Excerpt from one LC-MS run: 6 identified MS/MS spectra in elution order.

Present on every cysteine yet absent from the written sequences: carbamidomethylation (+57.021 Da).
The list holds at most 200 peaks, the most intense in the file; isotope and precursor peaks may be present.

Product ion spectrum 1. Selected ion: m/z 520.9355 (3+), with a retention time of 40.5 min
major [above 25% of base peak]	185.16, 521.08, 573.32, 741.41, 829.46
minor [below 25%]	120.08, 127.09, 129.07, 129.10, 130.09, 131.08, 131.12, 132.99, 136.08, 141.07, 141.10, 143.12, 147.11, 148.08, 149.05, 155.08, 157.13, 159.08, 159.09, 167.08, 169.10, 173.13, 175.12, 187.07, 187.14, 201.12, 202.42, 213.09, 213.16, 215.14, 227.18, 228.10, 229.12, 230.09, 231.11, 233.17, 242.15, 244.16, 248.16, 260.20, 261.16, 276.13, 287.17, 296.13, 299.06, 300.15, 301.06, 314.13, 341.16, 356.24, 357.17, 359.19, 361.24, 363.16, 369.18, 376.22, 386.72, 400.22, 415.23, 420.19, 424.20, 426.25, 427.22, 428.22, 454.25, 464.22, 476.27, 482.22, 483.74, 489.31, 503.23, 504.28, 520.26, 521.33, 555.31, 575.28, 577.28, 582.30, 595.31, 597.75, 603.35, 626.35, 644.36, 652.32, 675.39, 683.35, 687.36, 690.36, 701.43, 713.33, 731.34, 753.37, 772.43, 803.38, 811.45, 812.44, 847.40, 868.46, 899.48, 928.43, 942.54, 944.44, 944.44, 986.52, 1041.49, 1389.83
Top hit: ADLQFSSAPAPDTLK, probability 0.99
Precursor mass error: +1.0 ppm
Explained intensity: 32%
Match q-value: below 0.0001
Protein: Collagen alpha-4(IV) chain (COL4A4, P53420)
Explained peaks: y7 741.41, y5 573.32, Imm-F 120.08, y6 644.36, internal PDT 314.13, y1-H2O 129.10, y1 147.11, b4 428.22, y3 361.24, b2 187.07, y1-NH3 130.09, b5 575.28, internal PDTL 427.22, y5++ 287.17, y8 812.44, internal DLQ 357.17, a2 159.08, y5-H2O 555.31, internal PDT-H2O 296.13, b3 300.15, y2 260.20, y6-H2O 626.35, y4 476.27, internal QFS 363.16, y9 899.48, y10 986.52, b7-H2O 731.34

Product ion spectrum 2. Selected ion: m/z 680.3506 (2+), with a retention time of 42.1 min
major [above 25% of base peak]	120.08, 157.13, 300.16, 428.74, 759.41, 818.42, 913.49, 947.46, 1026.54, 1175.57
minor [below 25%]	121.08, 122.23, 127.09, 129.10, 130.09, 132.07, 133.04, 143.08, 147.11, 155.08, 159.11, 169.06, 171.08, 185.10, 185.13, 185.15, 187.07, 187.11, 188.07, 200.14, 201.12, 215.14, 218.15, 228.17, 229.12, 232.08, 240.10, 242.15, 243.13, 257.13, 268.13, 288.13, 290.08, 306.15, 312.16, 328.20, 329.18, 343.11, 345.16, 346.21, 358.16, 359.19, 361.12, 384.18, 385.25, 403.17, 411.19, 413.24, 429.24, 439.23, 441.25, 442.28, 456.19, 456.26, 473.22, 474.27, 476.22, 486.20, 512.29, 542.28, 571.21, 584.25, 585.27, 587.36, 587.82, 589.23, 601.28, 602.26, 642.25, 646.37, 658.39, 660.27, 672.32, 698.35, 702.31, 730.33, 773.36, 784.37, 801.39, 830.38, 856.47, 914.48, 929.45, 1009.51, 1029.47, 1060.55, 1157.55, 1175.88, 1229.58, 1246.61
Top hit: LADLECALQQAK, probability 0.99
Precursor mass error: +0.2 ppm
Explained intensity: 52%
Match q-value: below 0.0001
Protein: Keratin, type II cuticular Hb4 (KRT84, Q9NSB2)
Explained peaks: b3 300.16, y7 818.42, y8 947.46, y10 1175.57, a2 157.13, b2 185.13, y6 658.39, y2-NH3 201.12, y9 1060.55, y5 587.36, y4 474.27, y11 1246.61, internal AD 187.07, y3-NH3 329.18, y3 346.21, y8-H2O 929.45, a4 385.25, internal DL 229.12, y2 218.15, y1 147.11, internal DLE 358.16, y10-H2O 1157.55, internal LE 243.13, y4-H2O 456.26, y3-H2O 328.20, y1-H2O 129.10, y7-NH3 801.39, internal ECA-H2O 343.11, b7 773.36, y1-NH3 130.09, internal CAL 345.16, internal CA 232.08, b6 702.31, internal LE-CO 215.14, b4 413.24, internal ECA 361.12, b5 542.28, internal QQ 257.13, internal CALQ 473.22, y11-NH3 1229.58, y2-H2O 200.14, internal LEC 403.17, internal EC 290.08, internal LQ 242.15, internal ALQQ 441.25, Imm-C(cam) 133.04, internal AD M+1 188.07

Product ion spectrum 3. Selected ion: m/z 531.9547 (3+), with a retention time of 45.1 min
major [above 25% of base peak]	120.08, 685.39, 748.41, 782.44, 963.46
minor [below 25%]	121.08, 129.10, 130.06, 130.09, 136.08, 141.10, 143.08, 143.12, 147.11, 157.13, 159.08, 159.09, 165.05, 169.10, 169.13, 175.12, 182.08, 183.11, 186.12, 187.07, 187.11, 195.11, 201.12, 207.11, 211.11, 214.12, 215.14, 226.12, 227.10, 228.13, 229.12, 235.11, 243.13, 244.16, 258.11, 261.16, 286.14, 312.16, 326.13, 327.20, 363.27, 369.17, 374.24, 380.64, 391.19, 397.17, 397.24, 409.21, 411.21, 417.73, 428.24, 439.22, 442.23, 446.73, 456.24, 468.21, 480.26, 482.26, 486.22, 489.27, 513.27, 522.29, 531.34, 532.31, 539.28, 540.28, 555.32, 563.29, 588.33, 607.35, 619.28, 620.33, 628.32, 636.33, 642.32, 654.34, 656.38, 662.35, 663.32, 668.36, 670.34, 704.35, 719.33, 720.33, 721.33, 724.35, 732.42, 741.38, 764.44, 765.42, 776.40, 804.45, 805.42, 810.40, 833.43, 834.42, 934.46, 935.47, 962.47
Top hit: LNVEVDAAPPVDLNK, probability 0.99
Precursor mass error: +0.8 ppm
Explained intensity: 41%
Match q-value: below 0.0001
Protein: Keratin, type I cuticular Ha6 (KRT36, O76013)
Explained peaks: y7 782.44, y6 685.39, y1-H2O 129.10, b2 228.13, internal PPVD 409.21, internal PPVDL 522.29, b6 670.34, internal PVD 312.16, y5 588.33, y4 489.27, y1 147.11, y1-NH3 130.09, y3 374.24, y2 261.16, b4 456.24, b2-NH3 211.11, b7 741.38, y7-H2O 764.44, b7-NH3 724.35, b5 555.32, y7-NH3 765.42, y6-NH3 668.36, b3 327.20, internal NVEV 442.23, b4-NH3 439.22, internal PVDLN 539.28, internal VDA 286.14

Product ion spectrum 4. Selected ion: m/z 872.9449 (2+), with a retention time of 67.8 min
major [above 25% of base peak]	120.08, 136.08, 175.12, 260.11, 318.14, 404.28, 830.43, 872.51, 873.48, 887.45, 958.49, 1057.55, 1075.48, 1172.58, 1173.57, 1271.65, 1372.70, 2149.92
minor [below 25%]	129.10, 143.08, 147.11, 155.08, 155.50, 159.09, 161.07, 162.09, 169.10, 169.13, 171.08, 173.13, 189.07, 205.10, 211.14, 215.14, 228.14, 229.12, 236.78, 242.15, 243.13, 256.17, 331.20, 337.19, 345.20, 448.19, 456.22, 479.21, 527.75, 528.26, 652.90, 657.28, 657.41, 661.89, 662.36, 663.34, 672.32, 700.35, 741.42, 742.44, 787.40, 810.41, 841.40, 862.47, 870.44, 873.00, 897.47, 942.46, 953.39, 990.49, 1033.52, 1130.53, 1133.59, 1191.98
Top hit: GMALTVDVAGPAPWGFR, probability 0.99
Precursor mass error: -0.8 ppm
Explained intensity: 43%
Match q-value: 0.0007
Protein: Isoform 5 of PDZ and LIM domain protein 2 (PDLIM2, Q96JY6-5)
Explained peaks: y9 958.49, y8 887.45, Imm-F 120.08, y12 1271.65, y11 1172.58, y13 1372.70, y10 1057.55, b3 260.11, y7 830.43, y1 175.12, Imm-W 159.09, internal LT 215.14, b2 189.07, internal GP 155.08, a2 161.07, b8 787.40, b5-H2O 456.22, y8-NH3 870.44, internal PA 169.10

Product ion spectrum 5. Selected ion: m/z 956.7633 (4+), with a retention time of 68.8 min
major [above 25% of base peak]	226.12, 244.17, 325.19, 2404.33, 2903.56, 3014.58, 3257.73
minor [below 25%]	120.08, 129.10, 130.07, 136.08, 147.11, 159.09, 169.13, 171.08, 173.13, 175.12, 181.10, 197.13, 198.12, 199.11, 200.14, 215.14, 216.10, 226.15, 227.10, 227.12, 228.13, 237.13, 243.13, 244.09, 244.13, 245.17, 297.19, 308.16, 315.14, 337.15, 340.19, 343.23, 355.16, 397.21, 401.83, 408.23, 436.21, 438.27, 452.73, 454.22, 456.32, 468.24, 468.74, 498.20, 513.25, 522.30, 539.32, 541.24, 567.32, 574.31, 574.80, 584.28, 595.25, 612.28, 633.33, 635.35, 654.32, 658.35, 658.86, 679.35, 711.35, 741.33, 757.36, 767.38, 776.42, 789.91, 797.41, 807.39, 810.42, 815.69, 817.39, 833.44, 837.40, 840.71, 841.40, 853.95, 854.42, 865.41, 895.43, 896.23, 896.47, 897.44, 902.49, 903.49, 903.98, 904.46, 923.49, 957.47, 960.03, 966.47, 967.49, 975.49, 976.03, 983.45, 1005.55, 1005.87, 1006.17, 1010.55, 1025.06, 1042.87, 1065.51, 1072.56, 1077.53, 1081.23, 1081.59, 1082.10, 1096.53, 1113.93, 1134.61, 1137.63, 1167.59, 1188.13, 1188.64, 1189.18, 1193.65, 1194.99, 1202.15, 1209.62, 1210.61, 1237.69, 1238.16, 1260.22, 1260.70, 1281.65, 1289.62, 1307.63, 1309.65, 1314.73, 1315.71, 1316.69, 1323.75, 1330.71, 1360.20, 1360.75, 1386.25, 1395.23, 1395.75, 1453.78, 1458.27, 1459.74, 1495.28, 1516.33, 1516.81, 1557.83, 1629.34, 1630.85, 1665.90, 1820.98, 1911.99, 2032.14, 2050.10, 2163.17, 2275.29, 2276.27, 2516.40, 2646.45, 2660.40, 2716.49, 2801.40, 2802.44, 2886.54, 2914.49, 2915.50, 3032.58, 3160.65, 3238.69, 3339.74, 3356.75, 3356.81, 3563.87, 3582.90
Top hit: LEPQVPEQWAELELIVQRPGPVPAHSLCGHLVPK, probability 0.99
Precursor mass error: -0.1 ppm
Explained intensity: 57%
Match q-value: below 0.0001
Protein: Laminin subunit beta-2 (LAMB2, P55268)
Explained peaks: y29 3257.73, internal PQ 226.12, b27 3014.58, internal PQV 325.19, y22 2404.33, y26 2903.56, y2 244.17, y30 3356.81, y24 2646.45, y21 2275.29, internal EPQ 355.16, y20++ 1081.59, b8-NH3 904.46, y9 1010.55, b5 567.32, y30-NH3 3339.74, y24++ 1323.75, y19++ 1025.06, b27+++ 1005.55, b2 243.13, a2 215.14, b32-NH3 3563.87, internal PEQWA 612.28, internal PQVPEQ 679.35, Imm-W 159.09, b4 468.24, internal EPQ-H2O 337.15, y5++ 297.19, y32++++ 896.23, b24-NH3 2660.40, y26-NH3 2886.54, internal PQ-CO 198.12, y1-H2O 129.10, y3 343.23, y1 147.11, y28 3160.65, internal PQ M+1 227.12, y12++ 658.35, y2-H2O 226.15, y2 M+1 245.17, y22-H2O++ 1193.65, y27++ 1516.33, y12 1315.71, y16++ 833.44, y29++ 1629.34, b24-NH3++ 1330.71, y10++ 574.31, y16 1665.90, internal QV-CO 200.14, b11 1307.63, internal VP 197.13, y7 810.42, y24-H2O++ 1314.73, y17-H2O++ 902.49, b11-H2O 1289.62, b3 340.19, internal QW 315.14, y4 456.32, internal QV 228.13, y7-NH3++ 397.21, internal VP-CO 169.13, y15-NH3++ 776.42

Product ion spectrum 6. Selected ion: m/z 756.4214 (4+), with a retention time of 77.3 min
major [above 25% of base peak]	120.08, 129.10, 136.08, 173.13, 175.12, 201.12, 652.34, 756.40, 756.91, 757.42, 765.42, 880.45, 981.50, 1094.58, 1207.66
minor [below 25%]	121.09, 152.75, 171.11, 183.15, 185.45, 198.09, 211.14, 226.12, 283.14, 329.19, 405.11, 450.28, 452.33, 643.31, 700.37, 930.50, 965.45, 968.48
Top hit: SLQSVGLKPIIPQGSYFLITDISDFKR, probability 0.90
Precursor mass error: +0.9 ppm
Explained intensity: 68%
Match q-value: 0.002
Protein: Kynurenine--oxoglutarate transaminase 1 (KYAT1, Q16773)
Explained peaks: Imm-F 120.08, y8 981.50, y9 1094.58, y6 765.42, a2 173.13, y5 652.34, Imm-Y 136.08, b2 201.12, y10 1207.66, y1 175.12, y7 880.45, internal LKPI 452.33, y3 450.28, internal PI-CO 183.15, internal PQ 226.12, internal PI 211.14, internal GL 171.11, internal PQG 283.14, b3 329.19, Imm-F M+1 121.09

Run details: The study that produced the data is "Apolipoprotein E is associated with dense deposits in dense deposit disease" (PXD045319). The sample derives from Homo sapiens. Digestion protease: trypsin.